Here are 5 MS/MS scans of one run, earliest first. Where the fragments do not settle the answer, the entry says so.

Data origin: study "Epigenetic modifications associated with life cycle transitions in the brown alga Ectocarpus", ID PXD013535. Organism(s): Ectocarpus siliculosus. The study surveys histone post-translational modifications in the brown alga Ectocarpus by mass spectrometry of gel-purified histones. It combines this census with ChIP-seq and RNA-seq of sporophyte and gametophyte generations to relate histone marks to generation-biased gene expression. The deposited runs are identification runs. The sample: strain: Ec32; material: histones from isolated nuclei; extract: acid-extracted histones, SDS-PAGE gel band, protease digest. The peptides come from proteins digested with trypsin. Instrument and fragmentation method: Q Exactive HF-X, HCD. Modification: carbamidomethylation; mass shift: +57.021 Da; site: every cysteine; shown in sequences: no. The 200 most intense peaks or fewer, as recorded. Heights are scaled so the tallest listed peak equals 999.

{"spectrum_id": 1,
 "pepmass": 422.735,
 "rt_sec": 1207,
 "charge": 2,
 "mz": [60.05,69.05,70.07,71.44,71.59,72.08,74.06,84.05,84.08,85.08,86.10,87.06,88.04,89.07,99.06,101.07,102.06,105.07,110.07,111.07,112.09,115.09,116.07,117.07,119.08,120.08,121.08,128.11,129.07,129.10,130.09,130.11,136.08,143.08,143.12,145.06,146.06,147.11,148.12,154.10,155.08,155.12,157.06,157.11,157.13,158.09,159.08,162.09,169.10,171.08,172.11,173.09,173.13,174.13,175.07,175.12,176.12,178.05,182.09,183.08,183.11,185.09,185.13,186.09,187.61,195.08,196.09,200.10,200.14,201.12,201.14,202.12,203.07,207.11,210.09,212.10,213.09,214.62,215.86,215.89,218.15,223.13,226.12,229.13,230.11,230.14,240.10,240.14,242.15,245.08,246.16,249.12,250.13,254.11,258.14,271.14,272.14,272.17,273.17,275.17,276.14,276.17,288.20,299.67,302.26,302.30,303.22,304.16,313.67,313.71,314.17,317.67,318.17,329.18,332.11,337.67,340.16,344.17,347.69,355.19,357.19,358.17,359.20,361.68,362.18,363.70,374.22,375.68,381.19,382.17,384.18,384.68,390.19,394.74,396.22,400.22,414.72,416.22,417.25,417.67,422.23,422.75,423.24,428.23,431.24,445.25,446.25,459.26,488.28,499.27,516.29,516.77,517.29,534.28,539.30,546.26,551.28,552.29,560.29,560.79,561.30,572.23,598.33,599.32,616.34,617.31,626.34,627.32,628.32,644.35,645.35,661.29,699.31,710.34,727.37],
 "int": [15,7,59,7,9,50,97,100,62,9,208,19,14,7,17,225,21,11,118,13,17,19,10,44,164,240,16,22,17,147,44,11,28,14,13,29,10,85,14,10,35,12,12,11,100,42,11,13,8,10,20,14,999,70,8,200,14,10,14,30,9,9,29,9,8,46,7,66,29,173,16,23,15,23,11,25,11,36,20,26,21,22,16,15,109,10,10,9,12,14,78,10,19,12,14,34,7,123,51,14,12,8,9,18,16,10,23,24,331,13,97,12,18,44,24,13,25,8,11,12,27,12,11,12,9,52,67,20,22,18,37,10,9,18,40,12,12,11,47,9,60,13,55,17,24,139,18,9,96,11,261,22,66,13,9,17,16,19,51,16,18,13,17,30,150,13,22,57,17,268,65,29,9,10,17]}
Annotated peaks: 60.05: a1 | 84.05: immonium Q-17 | 86.10: immonium L/I | 101.07: immonium Q | 112.09: immonium R-17 | 115.09: internal-AA-28 | 143.08: internal-AA | 157.11: y1-18 | 158.09: y1-17 | 172.11: internal-QA-28 | 173.13: a2 | 174.13: a2 M+1 | 175.12: y1 | 176.12: y1 M+1 | 183.11: b2-18 | 200.10: internal-QA | 201.12: b2 | 214.62: y4-17(2+) | 223.13: y4(2+) | 229.13: y2-17 | 242.15: internal-IQ | 246.16: y2 | 250.13: y5-17(2+) | 271.14: internal-QAA | 329.18: b3 | 357.19: y3-17 | 374.22: y3 | 400.22: b4 | 428.23: y4-17 | 445.25: y4 | 446.25: y4 M+1 | 499.27: y5-17 | 516.29: y5 | 517.29: y5 M+1 | 599.32: b6 | 627.32: y6-17 | 644.35: y6 | 645.35: y6 M+1
Best hit: SIQAAQAR (prob. 95%)
Monoisotopic mass: 843.4563 Da

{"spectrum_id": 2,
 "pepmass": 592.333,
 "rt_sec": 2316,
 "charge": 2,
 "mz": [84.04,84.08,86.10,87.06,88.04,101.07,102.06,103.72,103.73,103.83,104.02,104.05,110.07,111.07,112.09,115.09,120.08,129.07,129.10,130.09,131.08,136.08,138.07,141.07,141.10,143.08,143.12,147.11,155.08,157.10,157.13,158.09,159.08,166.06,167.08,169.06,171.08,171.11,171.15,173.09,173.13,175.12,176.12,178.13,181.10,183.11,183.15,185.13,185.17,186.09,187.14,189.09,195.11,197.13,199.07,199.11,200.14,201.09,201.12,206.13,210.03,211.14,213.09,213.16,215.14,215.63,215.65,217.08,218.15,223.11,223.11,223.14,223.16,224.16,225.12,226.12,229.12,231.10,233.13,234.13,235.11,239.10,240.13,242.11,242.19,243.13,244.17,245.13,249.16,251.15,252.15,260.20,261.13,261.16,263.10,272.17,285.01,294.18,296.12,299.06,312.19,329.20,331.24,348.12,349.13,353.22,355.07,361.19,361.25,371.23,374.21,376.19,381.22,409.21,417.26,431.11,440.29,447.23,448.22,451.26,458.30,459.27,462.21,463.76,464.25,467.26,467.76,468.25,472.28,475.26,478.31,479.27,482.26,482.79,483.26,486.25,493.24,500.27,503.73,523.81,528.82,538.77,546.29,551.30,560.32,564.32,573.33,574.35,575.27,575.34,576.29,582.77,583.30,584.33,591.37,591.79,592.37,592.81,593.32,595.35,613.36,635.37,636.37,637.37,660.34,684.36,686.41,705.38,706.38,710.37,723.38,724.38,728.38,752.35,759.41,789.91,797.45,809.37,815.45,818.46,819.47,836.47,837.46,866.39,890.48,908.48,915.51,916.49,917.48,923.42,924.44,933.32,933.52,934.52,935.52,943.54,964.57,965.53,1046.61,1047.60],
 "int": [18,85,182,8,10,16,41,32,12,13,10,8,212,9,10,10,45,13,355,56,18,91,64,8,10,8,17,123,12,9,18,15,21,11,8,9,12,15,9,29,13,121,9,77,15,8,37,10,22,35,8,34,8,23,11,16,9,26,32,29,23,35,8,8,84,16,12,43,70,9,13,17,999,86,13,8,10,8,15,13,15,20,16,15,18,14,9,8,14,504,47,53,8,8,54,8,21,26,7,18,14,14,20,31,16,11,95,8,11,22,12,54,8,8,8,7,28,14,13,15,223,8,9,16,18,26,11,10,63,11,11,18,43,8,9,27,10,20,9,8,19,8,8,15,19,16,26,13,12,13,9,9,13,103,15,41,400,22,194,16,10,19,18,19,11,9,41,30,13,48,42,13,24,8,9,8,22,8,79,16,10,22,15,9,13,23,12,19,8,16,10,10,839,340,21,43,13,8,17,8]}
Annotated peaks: 86.10: immonium L/I | 87.06: immonium N | 110.07: immonium H | 111.07: immonium H M+1 | 112.09: immonium R-17 | 136.08: immonium Y | 155.08: internal-TA-18 | 158.09: y1-17 | 173.09: internal-TA | 175.12: y1 | 176.12: y1 M+1 | 183.15: internal-IP-28 | 186.09: internal-AN | 211.14: internal-IP | 223.16: a2 | 224.16: a2 M+1 | 251.15: b2 | 252.15: b2 M+1 | 374.21: internal-PLY | 447.23: b8-17(2+) | 459.27: y4 | 467.26: y8(2+) | 467.76: y8(2+) M+1 | 523.81: y9(2+) | 546.29: internal-PLYTA | 560.32: y5 | 660.34: internal-PLYTAN | 723.38: y6 | 724.38: y6 M+1 | 836.47: y7 | 915.51: y8-18 | 916.49: y8-17 | 917.48: y8-17 M+1 | 933.52: y8 | 934.52: y8 M+1 | 935.52: y8 M+2 | 1046.61: y9 | 1047.60: y9 M+1
Best hit: HIPLYTANVR (prob. 90%)
Monoisotopic mass: 1182.6509 Da

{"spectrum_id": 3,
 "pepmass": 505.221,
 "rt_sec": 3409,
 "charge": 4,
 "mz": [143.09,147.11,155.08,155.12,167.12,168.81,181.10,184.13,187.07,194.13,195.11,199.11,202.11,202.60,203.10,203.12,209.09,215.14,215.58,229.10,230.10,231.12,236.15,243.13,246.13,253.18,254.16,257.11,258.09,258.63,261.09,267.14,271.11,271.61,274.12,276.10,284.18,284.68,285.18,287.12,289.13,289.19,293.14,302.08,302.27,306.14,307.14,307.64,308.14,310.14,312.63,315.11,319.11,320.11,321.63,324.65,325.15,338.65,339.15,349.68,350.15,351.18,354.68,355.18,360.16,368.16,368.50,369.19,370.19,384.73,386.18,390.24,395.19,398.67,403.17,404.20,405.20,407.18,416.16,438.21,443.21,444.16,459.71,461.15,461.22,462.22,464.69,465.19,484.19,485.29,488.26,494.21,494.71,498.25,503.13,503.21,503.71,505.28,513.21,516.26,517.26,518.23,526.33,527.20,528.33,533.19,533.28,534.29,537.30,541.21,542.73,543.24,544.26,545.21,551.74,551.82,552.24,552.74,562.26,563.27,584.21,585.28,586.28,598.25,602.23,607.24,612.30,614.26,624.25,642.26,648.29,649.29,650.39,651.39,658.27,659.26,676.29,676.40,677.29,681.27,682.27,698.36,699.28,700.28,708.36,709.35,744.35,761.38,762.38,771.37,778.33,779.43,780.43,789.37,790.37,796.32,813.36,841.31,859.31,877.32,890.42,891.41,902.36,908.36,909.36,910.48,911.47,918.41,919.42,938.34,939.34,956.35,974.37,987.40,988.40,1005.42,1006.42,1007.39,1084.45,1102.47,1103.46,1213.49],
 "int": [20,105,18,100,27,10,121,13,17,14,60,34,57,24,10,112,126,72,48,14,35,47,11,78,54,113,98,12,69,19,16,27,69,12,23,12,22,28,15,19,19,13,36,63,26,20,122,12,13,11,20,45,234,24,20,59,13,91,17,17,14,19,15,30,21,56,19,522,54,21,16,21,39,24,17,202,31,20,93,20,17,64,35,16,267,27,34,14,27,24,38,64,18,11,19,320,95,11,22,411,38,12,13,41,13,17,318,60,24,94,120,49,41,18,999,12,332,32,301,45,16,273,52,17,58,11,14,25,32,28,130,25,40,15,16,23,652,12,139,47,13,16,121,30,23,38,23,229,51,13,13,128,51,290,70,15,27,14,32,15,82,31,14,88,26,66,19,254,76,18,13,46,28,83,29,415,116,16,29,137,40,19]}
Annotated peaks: nothing assigned
Best hit: not identified

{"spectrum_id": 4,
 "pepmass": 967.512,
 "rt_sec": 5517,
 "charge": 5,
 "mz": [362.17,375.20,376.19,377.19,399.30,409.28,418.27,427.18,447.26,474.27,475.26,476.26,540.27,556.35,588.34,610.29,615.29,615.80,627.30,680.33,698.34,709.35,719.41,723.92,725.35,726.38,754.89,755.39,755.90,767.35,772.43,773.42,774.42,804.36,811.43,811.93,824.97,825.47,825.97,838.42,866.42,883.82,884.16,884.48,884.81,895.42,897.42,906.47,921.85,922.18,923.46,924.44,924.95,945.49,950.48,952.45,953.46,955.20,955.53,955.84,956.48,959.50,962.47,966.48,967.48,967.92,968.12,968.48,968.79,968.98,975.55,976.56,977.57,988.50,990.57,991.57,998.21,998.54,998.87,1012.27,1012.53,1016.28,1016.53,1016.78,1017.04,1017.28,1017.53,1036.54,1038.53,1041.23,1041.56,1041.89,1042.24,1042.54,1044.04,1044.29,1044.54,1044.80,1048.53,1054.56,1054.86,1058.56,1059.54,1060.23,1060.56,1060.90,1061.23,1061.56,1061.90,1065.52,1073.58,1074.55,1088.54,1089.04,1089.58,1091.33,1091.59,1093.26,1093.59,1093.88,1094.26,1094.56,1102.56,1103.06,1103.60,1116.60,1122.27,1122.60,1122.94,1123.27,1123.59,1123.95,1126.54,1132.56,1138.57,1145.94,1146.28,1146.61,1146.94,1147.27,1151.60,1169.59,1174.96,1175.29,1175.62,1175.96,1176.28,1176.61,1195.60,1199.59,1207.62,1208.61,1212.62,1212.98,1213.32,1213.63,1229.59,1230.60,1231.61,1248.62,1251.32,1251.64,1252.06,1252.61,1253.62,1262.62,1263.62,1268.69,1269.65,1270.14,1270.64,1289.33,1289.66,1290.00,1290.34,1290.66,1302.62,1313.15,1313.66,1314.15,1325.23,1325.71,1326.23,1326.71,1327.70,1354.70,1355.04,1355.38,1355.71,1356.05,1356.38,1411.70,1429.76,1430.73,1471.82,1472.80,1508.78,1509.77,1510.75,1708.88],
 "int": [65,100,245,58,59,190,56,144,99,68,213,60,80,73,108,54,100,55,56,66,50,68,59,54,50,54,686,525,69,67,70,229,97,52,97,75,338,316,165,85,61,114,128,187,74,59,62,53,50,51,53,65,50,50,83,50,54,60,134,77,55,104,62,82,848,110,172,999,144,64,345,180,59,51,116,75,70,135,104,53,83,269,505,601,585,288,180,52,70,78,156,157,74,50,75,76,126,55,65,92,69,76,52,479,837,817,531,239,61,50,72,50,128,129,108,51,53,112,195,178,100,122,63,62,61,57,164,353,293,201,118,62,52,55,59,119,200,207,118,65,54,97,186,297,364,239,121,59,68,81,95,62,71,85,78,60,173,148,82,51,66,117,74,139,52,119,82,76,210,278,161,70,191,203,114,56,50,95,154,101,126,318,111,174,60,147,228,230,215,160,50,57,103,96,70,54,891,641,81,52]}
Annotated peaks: nothing assigned
Best hit: not identified

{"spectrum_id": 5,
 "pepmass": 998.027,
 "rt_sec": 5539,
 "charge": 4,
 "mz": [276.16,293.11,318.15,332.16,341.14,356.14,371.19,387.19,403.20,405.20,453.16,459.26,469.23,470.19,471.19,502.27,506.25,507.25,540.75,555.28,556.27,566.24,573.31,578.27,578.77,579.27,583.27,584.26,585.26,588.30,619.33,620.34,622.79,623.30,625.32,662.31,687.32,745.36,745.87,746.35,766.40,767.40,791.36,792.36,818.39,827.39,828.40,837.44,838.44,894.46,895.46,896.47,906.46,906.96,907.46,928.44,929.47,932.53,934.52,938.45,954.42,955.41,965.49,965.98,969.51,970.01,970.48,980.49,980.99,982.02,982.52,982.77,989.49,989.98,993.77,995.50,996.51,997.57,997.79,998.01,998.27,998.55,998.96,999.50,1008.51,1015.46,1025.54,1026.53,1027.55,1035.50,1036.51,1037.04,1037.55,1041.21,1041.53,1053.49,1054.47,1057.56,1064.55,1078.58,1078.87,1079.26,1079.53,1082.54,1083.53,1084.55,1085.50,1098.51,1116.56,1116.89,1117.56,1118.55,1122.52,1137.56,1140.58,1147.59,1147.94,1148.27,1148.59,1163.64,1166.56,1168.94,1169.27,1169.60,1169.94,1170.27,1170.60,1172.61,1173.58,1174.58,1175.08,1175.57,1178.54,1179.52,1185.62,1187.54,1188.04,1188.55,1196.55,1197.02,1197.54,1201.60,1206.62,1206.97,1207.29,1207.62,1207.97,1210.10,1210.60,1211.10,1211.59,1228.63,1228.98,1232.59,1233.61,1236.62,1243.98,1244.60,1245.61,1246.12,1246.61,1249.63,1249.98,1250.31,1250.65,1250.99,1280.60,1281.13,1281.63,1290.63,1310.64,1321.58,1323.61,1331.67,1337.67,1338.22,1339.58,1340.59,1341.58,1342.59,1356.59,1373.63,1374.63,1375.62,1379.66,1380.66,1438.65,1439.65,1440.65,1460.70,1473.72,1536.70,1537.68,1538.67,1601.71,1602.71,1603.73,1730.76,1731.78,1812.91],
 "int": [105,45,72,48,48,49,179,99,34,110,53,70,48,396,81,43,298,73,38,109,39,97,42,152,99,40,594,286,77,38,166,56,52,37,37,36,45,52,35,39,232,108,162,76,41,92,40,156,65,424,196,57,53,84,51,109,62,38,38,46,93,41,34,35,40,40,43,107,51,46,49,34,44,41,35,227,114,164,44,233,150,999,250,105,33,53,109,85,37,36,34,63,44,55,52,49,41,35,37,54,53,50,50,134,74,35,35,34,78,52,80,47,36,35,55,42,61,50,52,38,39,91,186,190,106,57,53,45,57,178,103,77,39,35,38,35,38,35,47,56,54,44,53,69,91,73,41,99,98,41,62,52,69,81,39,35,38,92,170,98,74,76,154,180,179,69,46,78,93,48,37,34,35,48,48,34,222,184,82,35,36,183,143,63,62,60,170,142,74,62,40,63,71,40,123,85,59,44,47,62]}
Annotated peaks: nothing assigned
Best hit: unassigned